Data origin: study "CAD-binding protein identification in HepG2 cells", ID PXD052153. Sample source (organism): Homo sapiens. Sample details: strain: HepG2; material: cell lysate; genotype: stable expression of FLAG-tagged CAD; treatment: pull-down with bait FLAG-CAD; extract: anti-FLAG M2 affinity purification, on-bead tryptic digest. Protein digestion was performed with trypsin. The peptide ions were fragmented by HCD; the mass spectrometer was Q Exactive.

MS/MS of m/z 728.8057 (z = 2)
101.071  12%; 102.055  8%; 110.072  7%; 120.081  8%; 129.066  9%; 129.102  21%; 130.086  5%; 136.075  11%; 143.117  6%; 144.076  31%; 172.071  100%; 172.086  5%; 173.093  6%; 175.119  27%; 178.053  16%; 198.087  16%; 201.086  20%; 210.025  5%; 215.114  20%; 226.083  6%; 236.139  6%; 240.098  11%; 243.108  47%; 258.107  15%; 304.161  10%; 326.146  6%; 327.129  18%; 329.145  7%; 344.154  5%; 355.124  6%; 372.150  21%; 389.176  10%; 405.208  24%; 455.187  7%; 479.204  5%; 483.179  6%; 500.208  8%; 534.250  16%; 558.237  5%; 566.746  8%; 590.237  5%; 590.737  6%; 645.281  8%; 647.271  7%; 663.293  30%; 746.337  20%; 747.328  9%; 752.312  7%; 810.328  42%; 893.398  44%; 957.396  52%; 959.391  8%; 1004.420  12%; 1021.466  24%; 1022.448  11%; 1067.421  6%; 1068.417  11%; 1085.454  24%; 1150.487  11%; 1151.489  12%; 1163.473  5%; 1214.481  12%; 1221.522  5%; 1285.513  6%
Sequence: (cam)-GGAEQFM(ox)EETER - likely
Neutral mass: 1455.597 Da
Peak assignments: 101.071 is imm(Q); 102.055 is imm(E); 120.081 is imm(F); 129.066 is int(GA); 144.076 is a2+; 172.071 is b2+; 173.093 is int(AE-CO); 175.119 is y1+; 201.086 is int(AE); 215.114 is a3+; 240.098 is int(EQ-H2O); 243.108 is b3+; 258.107 is int(EQ); 304.161 is y2+; 329.145 is int(AEQ); 344.154 is a4+; 372.150 is b4+; 405.208 is y3+; 479.204 is y7++; 483.179 is b5-NH3+; 500.208 is b5+; 534.250 is y4+; 645.281 is y5-H2O+; 647.271 is b6+; 663.293 is y5+; 810.328 is y6+; 893.398 is y7-CH4SO+; 957.396 is y7+; 1085.454 is y8+